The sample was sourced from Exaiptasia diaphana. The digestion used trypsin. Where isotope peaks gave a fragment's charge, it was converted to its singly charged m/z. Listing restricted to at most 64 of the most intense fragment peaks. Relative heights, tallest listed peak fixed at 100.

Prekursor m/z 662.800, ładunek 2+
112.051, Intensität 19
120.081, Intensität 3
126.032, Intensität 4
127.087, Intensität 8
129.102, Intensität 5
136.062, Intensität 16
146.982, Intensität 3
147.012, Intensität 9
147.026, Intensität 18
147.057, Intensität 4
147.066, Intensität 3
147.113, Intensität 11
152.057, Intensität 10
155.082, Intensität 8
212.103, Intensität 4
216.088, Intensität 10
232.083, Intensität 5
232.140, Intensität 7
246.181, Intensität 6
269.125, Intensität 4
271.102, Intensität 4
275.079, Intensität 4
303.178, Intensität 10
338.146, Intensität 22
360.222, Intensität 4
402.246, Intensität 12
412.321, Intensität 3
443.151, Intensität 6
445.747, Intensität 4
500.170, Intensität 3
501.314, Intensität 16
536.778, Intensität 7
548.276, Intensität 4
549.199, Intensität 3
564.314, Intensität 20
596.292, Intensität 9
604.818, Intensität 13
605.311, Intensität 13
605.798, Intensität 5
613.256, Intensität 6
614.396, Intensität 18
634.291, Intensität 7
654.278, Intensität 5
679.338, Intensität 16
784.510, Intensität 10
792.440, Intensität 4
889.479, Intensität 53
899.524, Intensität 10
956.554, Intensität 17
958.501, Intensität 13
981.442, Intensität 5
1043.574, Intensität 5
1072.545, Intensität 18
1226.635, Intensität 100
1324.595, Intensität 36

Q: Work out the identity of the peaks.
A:
147.113 → y1 +K
246.181 → y2 +V
360.222 → y3 +N
564.314 → y5 +GF
679.338 → y6 +D
889.479 → y8 +PL
634.291 → y11^2 +PNS[+79.9663]
155.082 → b2 +GP
269.125 → b3 +N
129.102 → y1-H2O
958.501 → y9-H3PO4
1072.545 → y10-H3PO4
536.778 → y10-H3PO4^2
338.146 → b4-H3PO4
981.442 → b10-H3PO4
127.087 → a2
1324.595 → p
120.081 → imm(F)

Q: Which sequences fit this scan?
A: GPNS[+79.9663]PLDGFNVK (near certain)

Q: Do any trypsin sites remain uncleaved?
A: No site was missed.

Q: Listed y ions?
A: y1, y2, y3, y5, y6, y8 and y11.

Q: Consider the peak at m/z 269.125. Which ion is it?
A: m/z 269.125 is identified as b3, representing the first 3 residues (GPN), charge 1+.

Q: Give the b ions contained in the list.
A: b2 and b3.